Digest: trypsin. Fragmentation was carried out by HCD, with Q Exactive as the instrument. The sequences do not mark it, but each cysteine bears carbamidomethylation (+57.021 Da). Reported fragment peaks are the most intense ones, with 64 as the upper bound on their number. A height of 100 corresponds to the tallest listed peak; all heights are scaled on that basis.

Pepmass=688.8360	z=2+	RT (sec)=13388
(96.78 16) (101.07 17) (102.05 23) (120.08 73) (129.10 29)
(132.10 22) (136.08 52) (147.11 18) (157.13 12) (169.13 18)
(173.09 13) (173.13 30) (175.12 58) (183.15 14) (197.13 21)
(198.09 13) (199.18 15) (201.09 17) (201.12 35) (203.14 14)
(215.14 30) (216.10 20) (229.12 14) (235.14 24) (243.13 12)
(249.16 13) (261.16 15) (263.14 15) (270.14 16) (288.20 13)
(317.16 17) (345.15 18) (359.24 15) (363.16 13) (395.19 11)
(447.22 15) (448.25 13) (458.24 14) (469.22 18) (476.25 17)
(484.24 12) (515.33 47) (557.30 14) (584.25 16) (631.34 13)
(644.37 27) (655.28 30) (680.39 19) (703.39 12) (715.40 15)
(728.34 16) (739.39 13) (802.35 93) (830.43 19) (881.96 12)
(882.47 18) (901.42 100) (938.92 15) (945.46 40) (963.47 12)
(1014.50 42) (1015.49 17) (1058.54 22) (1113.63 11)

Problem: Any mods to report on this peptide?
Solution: No, none to report.

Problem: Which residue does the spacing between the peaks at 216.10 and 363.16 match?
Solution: Gap: 147.06 | Match: phenylalanine (F) | Residue mass: 147.07

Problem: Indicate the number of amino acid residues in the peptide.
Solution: Its length is 12 residues.

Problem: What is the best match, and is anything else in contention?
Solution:
* GGTFLVFADYMR | very strong

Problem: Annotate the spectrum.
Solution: 901.42 = y7; 802.35 = y6; 120.08 = imm. F; 175.12 = y1; 136.08 = imm. Y; 1014.50 = y8; 655.28 = y5; 216.10 = b3; 345.15 = b4-H2O; 469.22 = y3; 476.25 = b5; 584.25 = y4; 261.16 = int FL; 458.24 = b5-H2O; 557.30 = b6-H2O; 448.25 = a5; 198.09 = b3-H2O; 363.16 = b4

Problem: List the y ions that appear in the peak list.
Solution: y1, y3, y4, y5, y6, y7 and y8.

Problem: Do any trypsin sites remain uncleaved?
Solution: The peptide contains none.